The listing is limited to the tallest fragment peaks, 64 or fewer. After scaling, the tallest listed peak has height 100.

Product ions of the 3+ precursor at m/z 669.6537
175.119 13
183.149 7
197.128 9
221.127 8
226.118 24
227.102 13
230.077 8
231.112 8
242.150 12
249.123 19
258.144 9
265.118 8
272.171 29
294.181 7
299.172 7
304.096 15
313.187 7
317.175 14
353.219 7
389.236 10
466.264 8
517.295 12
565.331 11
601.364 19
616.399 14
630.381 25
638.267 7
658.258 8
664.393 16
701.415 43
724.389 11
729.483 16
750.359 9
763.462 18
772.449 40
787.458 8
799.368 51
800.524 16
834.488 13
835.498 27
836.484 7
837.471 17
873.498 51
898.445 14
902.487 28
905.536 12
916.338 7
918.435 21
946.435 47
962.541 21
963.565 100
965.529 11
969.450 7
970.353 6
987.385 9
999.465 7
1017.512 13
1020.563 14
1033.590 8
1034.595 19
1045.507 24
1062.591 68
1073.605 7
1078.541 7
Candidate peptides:
1. NDWGNAEEAFTAALQLEK [firm, 99%]
PTMs: none
Monoisotopic mass: 2005.9381 Da
Mass error: +0.6 ppm
Measured neutral mass: 2005.939 Da
Marked peaks:
m/z 230.077: b2
m/z 258.144: y2-18
m/z 313.187: internal ALQ
m/z 389.236: y3
m/z 517.295: y4
m/z 630.381: y5
m/z 658.258: b6
m/z 701.415: y6
m/z 772.449: y7
m/z 873.498: y8
m/z 916.338: b8
m/z 970.353: b9-17
m/z 987.385: b9
m/z 1020.563: y9
m/z 1073.605: y10-18
Likely also present: GDMAGAAVVVATFK/2 at m/z 668.85, with y2 294.181, b3 304.096, y4 466.264, y5 565.331, y7 763.462, y9 905.536

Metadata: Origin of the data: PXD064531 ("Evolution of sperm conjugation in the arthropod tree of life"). Sample details: organism: Cuerna striata; material: spermatostyles (pooled from several males); extract: SDS-PAGE gel slice, in-gel tryptic digest; fraction: gel slice 3. Digestion protease: trypsin. Instrument | Orbitrap Fusion Lumos.